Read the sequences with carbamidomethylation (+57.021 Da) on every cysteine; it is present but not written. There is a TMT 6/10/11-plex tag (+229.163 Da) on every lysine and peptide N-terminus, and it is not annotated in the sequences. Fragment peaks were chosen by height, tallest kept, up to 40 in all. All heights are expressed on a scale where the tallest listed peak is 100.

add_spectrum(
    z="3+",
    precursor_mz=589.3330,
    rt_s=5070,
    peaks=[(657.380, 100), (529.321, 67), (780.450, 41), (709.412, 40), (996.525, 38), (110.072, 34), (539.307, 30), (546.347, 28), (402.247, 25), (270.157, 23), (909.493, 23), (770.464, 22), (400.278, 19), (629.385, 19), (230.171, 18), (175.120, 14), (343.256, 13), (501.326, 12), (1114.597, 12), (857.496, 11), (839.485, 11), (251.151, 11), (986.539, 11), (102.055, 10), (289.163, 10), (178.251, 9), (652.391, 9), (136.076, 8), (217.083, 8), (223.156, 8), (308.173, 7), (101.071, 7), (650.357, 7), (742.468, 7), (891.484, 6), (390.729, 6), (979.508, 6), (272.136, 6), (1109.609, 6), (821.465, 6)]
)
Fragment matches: 101.071 is Q immonium, 102.055 is E immonium, 110.072 is H immonium, 175.120 is y1, 217.083 is int(SE), 223.156 is int(LH-CO), 230.171 is tag ion, 251.151 is int(LH), 270.157 is y4^2, 272.136 is y2-NH3, 289.163 is y2, 308.173 is int(GLH), 343.256 is b1, 390.729 is y7^2, 400.278 is b2, 402.247 is y3, 501.326 is a3, 529.321 is b3, 539.307 is y4, 629.385 is a4, 652.391 is y5, 657.380 is b4, 709.412 is y6, 742.468 is a5, 770.464 is b5, 780.450 is y7, 839.485 is b6-H2O, 857.496 is b6, 891.484 is y8-H2O, 909.493 is y8, 979.508 is y9-NH3, 986.539 is b7, 996.525 is y9, 1109.609 is y10, 1114.597 is b9
Best match: LGEQLSEAGLHLNR
Reliability: very strong
Could also be: none
Mods: only the fixed ones
Calculated mass: 1764.9685 Da
Share of listed intensity explained: 92%
Backbone bonds with an ion: 13 of 13
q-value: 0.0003
Protein: Metal dependent phosphohydrolase (Dhaf_3139, B8G0A1)
Location: 247-260

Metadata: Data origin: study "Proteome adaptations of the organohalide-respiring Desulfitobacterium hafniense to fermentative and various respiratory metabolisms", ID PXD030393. Species: Desulfitobacterium hafniense DCB-2. Experimental condition: strain: DCB-2; material: cells; extract: OFF-Gel peptide fraction; fraction: 05. The sample was digested using trypsin. Spectra were acquired by HCD fragmentation; the instrument was Orbitrap Fusion Lumos.